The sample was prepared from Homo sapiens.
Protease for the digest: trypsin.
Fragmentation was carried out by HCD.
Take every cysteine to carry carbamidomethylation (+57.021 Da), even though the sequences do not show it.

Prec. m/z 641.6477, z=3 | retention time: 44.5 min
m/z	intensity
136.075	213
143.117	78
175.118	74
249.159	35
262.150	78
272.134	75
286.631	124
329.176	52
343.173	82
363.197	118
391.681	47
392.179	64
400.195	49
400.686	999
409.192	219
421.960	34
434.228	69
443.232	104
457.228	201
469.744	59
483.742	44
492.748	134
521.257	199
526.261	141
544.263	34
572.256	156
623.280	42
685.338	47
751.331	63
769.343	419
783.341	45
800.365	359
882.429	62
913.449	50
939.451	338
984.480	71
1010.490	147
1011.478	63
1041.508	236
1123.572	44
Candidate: RN(+0.98)HYLDLAGIENYTSR
Estimated confidence: 0.99
Other candidates: none
Mods: deamidation on N2
Calculated monoisotopic mass: 1921.9282 Da
Explained intensity: 90%
Cleavages seen: 13 of 15
Ions assigned: y1 +R 175.118; y2 +S 262.150; y3 +T 363.197; y4 +Y 526.261; y6 +EN 769.343; y7 +I 882.429; y8 +G 939.451; y9 +A 1010.490; y10 +L 1123.572; b2 +RN(+0.98) 272.134; b3 +H 409.192; b4 +Y 572.256; b4²⁺ 286.631; b5 +L 685.338; b5²⁺ 343.173; b6 +D 800.365; b6²⁺ 400.686; b7 +L 913.449; b7²⁺ 457.228; b8 +A 984.480; b8²⁺ 492.748; b9 +G 1041.508; b9²⁺ 521.257; y5-NH3 623.280; y6-H2O 751.331; b6-NH3 783.341; b6-H2O²⁺ 391.681; b8-H2O²⁺ 483.742; a4 544.263; int YLD 392.179; immonium Y 136.075